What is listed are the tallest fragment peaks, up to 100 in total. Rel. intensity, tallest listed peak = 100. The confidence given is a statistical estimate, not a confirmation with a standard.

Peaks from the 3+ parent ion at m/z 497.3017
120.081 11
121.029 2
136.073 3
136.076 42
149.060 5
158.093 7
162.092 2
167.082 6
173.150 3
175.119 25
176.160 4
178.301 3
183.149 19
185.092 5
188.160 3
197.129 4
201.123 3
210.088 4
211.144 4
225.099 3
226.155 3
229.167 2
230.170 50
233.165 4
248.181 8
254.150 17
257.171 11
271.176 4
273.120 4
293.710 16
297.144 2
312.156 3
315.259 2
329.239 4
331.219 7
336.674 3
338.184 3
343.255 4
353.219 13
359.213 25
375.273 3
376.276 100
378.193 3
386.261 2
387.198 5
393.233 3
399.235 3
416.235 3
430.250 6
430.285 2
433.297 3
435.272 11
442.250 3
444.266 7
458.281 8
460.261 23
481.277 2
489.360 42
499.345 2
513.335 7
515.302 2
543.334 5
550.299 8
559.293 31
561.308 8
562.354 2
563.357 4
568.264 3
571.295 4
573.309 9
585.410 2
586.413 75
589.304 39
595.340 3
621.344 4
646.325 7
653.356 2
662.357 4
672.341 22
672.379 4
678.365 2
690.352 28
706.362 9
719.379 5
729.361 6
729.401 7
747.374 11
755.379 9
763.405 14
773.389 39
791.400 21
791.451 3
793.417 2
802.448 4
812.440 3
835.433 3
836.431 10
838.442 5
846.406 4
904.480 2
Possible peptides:
- [+229.1629]-ETETTLPIK[+229.1629] 0.99
Mods: a TMT 6/10/11-plex tag on the N-terminus and a TMT 6/10/11-plex tag on K9
Elemental formula: C61[13C]8H118N12[15N]2O21
Calculated monoisotopic mass: 1488.8805 Da
Explained intensity: 54%
Cleavages seen: 8 of 8
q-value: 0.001
Protein's organism: Mus musculus
Precursor neutral mass: 1488.883 Da
Stretches of unproven order: none
Assigned peaks: internal LP-CO (183.15), internal LP (211.14), whole tag (230.17), y3++ (293.71), a1 (331.22), b1 (359.21), y1 (376.28), b2-H2O (442.25), b2 (460.26), y2 (489.36), a3 (561.31), b3-H2O (571.30), y3 (586.41), b3 (589.30), a4 (662.36), b4-H2O (672.34), b4 (690.35), a5 (763.41), b5-H2O (773.39), b5 (791.40), b6 (904.48)

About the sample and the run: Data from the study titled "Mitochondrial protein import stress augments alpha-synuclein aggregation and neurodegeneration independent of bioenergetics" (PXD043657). Organism: Mus musculus. Recorded for this sample: material: spinal cord, Triton X-100 insoluble fraction; extract: 0.5% Triton X-100 insoluble fraction. The digest was prepared with trypsin. The data come from Orbitrap Fusion Lumos.